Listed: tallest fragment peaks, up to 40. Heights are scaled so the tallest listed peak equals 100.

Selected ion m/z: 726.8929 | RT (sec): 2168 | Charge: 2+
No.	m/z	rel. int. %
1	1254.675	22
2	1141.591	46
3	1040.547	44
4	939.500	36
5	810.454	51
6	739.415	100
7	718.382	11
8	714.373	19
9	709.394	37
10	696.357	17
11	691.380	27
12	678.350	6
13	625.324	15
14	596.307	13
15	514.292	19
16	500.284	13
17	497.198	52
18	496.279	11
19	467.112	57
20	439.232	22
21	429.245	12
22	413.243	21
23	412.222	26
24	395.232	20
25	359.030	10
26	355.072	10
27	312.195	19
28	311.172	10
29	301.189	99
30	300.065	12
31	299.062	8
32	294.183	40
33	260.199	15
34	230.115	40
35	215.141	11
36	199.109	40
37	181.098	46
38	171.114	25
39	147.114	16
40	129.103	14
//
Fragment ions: 739.415: y8 | 301.189: y3 | 810.454: y9 | 181.098: b2-18 | 1141.591: y12 | 1040.547: y11 | 294.183: b3-18 | 199.109: b2 | 939.500: y10 | 412.222: y4-17 | 171.114: a2 | 1254.675: y13 | 439.232: internal PAAAQ | 413.243: b4 | 395.232: b4-18 | 714.373: b7 | 312.195: b3 | 514.292: b5 | 696.357: b7-18 | 147.114: y1 | 625.324: b6-18 | 129.103: y1-18 | 500.284: y5 | 429.245: y4 | 215.141: internal TL | 496.279: b5-18 | 718.382: p-17^2+ | 311.172: internal APAA
Call: PTLTTEAPAAAQPGK, 99%
Calculated monoisotopic mass: 1451.7620 Da
Precursor error: +6.4 ppm
Bond coverage: 10 of 14
Precursor neutral mass: 1451.771 Da
Order not shown by the fragments: P1-T2, P8-A10, P13-G14

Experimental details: The sample material stems from Homo sapiens. Ions fragmented via HCD.